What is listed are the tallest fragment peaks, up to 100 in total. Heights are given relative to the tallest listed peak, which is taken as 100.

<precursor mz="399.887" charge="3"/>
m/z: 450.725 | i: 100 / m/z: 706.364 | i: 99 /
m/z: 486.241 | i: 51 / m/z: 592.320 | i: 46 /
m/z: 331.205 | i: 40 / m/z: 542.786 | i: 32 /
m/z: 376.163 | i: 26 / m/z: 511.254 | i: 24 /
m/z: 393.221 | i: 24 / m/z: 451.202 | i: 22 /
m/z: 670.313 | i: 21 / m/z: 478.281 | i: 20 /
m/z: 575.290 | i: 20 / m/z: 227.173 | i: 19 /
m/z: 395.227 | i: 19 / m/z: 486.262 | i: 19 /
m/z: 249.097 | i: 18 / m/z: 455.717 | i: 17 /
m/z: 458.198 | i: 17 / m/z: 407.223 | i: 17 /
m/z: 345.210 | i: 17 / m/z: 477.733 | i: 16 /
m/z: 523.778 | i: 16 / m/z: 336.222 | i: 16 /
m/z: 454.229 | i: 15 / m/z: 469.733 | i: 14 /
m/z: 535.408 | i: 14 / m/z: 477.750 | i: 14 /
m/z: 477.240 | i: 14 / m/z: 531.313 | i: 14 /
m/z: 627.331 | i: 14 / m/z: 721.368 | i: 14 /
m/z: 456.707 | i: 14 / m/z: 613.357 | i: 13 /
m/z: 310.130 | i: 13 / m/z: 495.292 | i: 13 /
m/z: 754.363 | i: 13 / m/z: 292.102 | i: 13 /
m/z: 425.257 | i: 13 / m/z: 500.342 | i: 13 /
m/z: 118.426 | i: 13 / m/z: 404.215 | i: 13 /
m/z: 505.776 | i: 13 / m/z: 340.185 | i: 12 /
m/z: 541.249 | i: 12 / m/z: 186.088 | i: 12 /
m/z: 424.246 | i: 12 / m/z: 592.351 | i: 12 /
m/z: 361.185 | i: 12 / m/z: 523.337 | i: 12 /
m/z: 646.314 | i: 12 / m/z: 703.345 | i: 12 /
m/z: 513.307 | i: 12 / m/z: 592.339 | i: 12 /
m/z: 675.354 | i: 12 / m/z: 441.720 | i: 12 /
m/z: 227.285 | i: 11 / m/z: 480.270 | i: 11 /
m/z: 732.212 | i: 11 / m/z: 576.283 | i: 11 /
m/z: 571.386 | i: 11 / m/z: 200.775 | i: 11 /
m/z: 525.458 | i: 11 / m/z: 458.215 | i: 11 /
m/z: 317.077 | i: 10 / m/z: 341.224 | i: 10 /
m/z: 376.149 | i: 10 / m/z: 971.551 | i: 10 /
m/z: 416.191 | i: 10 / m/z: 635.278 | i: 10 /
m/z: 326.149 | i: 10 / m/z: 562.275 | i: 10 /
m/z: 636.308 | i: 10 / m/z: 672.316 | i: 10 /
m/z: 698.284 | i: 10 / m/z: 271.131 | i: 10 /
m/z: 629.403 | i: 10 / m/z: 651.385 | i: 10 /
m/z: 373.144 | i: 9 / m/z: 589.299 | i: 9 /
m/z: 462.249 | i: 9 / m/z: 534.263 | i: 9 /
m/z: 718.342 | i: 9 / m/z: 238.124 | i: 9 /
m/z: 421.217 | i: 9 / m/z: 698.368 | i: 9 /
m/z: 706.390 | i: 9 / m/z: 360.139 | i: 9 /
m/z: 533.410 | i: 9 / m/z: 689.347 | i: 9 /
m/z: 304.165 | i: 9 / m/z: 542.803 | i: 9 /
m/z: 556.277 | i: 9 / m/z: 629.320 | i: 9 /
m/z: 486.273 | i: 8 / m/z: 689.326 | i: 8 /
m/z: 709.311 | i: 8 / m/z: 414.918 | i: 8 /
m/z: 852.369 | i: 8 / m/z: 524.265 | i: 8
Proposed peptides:
* ILAH[Carbamidomethyl]NNFVGR - 90%
Modified residues: carbamidomethylation on H4; Theoretical neutral mass: 1196.6414 Da; Explained intensity: 34%; Cleavages seen: 7 of 9; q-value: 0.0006; Order not shown by the fragments: V8-R10
Fragment matches:
331.205 → y3
478.281 → y4
592.320 → y5
706.364 → y6
450.725 → y7²⁺
486.241 → y8²⁺
542.786 → y9²⁺
227.173 → b2
575.290 → y5-NH3
689.326 → y6-NH3
477.733 → y8-NH3²⁺
534.263 → y9-NH3²⁺
589.299 → b5-NH3
703.345 → b6-NH3
304.165 → int(FVG)
361.185 → int(NFV)
376.163 → int(NNF)

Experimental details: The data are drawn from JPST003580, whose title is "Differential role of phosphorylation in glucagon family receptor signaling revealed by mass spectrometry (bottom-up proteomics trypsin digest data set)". Biological source: Homo sapiens. Digestion of the proteins employed trypsin.